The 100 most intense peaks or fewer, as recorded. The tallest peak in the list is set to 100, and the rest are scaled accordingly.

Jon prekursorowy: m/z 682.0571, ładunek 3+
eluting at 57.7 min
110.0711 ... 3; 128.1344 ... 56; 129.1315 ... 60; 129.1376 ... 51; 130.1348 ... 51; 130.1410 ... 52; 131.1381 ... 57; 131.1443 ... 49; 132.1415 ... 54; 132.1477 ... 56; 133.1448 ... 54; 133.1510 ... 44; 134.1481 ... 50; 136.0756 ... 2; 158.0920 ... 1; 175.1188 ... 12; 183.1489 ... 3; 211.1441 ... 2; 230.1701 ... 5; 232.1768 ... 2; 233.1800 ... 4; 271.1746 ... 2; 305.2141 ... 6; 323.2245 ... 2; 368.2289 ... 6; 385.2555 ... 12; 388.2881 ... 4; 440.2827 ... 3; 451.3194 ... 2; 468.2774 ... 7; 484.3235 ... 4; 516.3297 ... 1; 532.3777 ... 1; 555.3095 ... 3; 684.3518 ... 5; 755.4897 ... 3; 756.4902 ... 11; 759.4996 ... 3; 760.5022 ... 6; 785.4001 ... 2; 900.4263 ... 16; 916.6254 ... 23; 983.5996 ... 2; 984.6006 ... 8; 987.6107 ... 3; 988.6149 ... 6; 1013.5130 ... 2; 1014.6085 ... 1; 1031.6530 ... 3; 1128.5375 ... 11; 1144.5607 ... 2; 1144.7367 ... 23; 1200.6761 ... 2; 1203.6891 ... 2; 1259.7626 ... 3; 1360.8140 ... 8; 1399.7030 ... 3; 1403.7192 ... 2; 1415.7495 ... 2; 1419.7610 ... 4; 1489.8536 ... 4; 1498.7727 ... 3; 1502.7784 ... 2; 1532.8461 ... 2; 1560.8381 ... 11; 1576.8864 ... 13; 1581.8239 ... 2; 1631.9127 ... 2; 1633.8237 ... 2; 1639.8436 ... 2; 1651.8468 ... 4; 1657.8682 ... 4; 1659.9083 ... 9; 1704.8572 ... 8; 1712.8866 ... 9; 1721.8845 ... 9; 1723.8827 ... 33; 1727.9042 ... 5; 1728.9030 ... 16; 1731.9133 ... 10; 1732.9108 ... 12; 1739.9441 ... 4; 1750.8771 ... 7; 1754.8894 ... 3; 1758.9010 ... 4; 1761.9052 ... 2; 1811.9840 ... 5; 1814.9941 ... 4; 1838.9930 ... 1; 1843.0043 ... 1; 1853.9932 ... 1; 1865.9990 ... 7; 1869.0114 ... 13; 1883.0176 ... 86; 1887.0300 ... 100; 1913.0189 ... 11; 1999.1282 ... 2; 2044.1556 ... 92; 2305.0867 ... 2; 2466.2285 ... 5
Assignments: 2044.1556 -> parent; 129.1315 -> reporter ion; 131.1381 -> reporter ion; 132.1477 -> reporter ion; 128.1344 -> reporter ion; 132.1415 -> reporter ion; 133.1448 -> reporter ion; 130.1410 -> reporter ion; 130.1348 -> reporter ion; 129.1376 -> reporter ion; 134.1481 -> reporter ion; 131.1443 -> reporter ion; 133.1510 -> reporter ion; 1144.7367 -> y7; 916.6254 -> y5; 900.4263 -> b5; 1576.8864 -> y11; 175.1188 -> y1; 385.2555 -> y3; 1128.5375 -> b7; 1560.8381 -> b8; 1659.9083 -> b9; 1360.8140 -> y9; 468.2774 -> b1; 368.2289 -> y3-NH3; 305.2141 -> whole tag; 684.3518 -> b3; 1739.9441 -> b10-NH3; 484.3235 -> y4; 1489.8536 -> y10; 440.2827 -> a1; 1031.6530 -> y6; 555.3095 -> b2; 1259.7626 -> y8; 1631.9127 -> a9; 136.0756 -> Y immonium; 785.4001 -> b4; 1532.8461 -> a8; 1013.5130 -> b6; 271.1746 -> y2-NH3; 158.0920 -> y1-NH3; 516.3297 -> y6++
Rank 1: [TMTpro]-YSETDLDK[TMTpro]VPLR
Est. probability: 99%
Close rivals: none close
Mass error: -0.1 ppm; Bonds covered: 10 of 11; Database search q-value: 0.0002

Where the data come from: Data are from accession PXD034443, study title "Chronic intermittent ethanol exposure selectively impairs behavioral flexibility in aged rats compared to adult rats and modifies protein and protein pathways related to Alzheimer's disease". Source organism: Rattus norvegicus. Recorded for this sample: material: hippocampus; time: aged (70 weeks old at start); tmt mix: ethanol gavage and water gavage rats; fraction: 24. Proteins were cut into peptides with trypsin. MS used: Q Exactive HF.